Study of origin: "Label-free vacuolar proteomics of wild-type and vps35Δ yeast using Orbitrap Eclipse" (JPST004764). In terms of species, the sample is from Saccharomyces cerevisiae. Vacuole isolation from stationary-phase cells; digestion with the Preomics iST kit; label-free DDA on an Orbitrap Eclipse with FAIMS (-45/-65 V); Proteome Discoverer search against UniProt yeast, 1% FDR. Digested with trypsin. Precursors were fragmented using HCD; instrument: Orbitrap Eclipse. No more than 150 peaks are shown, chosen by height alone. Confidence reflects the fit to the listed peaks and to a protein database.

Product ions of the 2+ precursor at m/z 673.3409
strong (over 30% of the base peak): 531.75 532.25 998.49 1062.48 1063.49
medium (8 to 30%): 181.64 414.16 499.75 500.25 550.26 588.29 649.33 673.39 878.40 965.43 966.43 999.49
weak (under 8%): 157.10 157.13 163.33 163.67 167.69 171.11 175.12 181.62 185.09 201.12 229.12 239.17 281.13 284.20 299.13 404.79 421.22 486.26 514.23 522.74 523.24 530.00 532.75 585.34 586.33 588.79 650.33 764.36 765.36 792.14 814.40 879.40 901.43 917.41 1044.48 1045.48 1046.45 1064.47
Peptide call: GLIPSNDVEVM(+15.99)R 0.99
PTMs: oxidation on M11; Molecular formula: C56H96N16O20S; Calculated monoisotopic mass: 1344.6708 Da; Organism: Saccharomyces cerevisiae
Fragment matches: 175.12 (y1); 421.22 (y3); 550.26 (y4); 649.33 (y5); 764.36 (y6); 878.40 (y7); 965.43 (y8); 1062.48 (y9); 531.75 (y9^2); 588.29 (y10^2); 171.11 (b2); 284.20 (b3); 814.40 (y7-64); 901.43 (y8-64); 998.49 (y9-64); 1044.48 (y9-18); 499.75 (y9-64^2); 522.74 (y9-18^2); 523.24 (y9-17^2); 157.10 (int(PS-28)); 185.09 (int(PS)); 201.12 (int(VE-28)); 229.12 (int(VE)); 281.13 (int(PSN-18)); 299.13 (int(PSN)); 414.16 (int(PSND)); 500.25 (y9-64^2+i); 532.25 (y9^2+i); 532.75 (y9^2+2i); 588.79 (y10^2+i); 650.33 (y5+i); 765.36 (y6+i); 879.40 (y7+i); 966.43 (y8+i); 999.49 (y9-64+i); 1045.48 (y9-18+i); 1063.49 (y9+i)